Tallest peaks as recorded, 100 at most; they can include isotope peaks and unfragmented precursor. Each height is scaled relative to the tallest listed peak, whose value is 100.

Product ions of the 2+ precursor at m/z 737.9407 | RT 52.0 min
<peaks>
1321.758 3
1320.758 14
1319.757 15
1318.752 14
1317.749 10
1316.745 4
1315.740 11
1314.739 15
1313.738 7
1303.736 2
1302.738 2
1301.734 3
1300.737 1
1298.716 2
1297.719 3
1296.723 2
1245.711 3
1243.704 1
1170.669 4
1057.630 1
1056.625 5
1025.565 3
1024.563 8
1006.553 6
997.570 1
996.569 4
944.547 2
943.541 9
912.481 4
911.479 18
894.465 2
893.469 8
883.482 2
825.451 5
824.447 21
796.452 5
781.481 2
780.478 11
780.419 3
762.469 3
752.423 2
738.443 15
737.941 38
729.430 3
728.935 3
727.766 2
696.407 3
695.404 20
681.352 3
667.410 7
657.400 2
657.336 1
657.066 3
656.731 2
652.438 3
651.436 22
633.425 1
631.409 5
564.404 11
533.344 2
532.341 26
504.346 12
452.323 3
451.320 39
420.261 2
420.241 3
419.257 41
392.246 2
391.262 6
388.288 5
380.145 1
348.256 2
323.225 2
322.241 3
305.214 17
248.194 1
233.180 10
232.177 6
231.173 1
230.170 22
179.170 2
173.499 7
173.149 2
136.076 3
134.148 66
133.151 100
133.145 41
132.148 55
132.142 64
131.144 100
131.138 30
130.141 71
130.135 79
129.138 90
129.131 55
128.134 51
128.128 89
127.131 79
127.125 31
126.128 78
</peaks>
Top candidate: (+304.21)-NLYESIK(+304.21) (0.99)
PTMs: a TMTpro tag on the N-terminus and a TMTpro tag on K7; Theoretical neutral mass: 1473.8688 Da; Precursor mass error: -1.3 ppm; Precursor neutral mass: 1473.867 Da; Order not fixed by the main ion series: none
Peak assignments: y1 (451.320) | y2 (564.404) | y3 (651.436) | y4 (780.478) | y5 (943.541) | y6 (1056.625) | b1 (419.257) | b2 (532.341) | b3 (695.404) | b4 (824.447) | b5 (911.479) | b6 (1024.563) | y3-H2O (633.425) | y4-H2O (762.469) | b5-H2O (893.469) | b6-H2O (1006.553) | a1 (391.262) | a2 (504.346) | a3 (667.410) | a4 (796.452) | a5 (883.482) | a6 (996.569) | parent-H2O++ (728.935) | parent-NH3++ (729.430) | parent++ (737.941) | int YES (380.145) | immonium Y (136.076) | whole tag (305.214) | reporter (126.128) | reporter (127.125) | reporter (127.131) | reporter (128.128) | reporter (128.134) | reporter (129.131) | reporter (129.138) | reporter (130.135) | reporter (130.141) | reporter (131.138) | reporter (131.144) | reporter (132.142) | reporter (132.148) | reporter (133.145) | reporter (133.151) | reporter (134.148) | b1 iso1 (420.261) | y1 iso1 (452.323) | b2 iso1 (533.344) | y3 iso1 (652.438) | b3 iso1 (696.407) | parent++ iso1 (738.443) | y4 iso1 (781.481) | b4 iso1 (825.451) | b5-H2O iso1 (894.465) | b5 iso1 (912.481) | y5 iso1 (944.547) | a6 iso1 (997.570) | b6 iso1 (1025.565) | y6 iso1 (1057.630)

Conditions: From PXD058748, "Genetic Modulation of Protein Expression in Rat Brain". The sample comes from Rattus norvegicus. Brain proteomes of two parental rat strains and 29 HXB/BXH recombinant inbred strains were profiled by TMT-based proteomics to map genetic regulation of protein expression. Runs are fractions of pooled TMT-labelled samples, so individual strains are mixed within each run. Sample conditions: material: whole brain. Proteins were subjected to digestion with trypsin. Precursors were fragmented using HCD; instrument: Orbitrap Fusion.